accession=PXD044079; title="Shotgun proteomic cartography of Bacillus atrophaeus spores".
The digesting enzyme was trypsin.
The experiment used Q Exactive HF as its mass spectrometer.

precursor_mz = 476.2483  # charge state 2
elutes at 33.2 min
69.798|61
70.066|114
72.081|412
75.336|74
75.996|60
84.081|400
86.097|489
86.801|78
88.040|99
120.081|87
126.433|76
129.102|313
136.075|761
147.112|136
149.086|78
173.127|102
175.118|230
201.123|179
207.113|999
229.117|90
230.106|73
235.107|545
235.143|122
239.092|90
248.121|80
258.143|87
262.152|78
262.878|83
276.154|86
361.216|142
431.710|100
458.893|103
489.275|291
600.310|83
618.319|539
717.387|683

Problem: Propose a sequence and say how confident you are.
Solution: AYVEQVSR
Match probability: 0.99

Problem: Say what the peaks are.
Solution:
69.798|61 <?>
70.066|114 <?>
72.081|412 <Imm-V>
75.336|74 <?>
75.996|60 <?>
84.081|400 <?>
86.097|489 <?>
86.801|78 <?>
88.040|99 <?>
120.081|87 <?>
126.433|76 <?>
129.102|313 <?>
136.075|761 <Imm-Y>
147.112|136 <?>
149.086|78 <?>
173.127|102 <?>
175.118|230 <y1+>
201.123|179 <int(VE-CO)>
207.113|999 <a2+>
229.117|90 <int(VE)>
230.106|73 <?>
235.107|545 <b2+>
235.143|122 <?>
239.092|90 <?>
248.121|80 <?>
258.143|87 <?>
262.152|78 <y2+>
262.878|83 <?>
276.154|86 <?>
361.216|142 <y3+>
431.710|100 <?>
458.893|103 <?>
489.275|291 <y4+>
600.310|83 <y5-H2O+>
618.319|539 <y5+>
717.387|683 <y6+>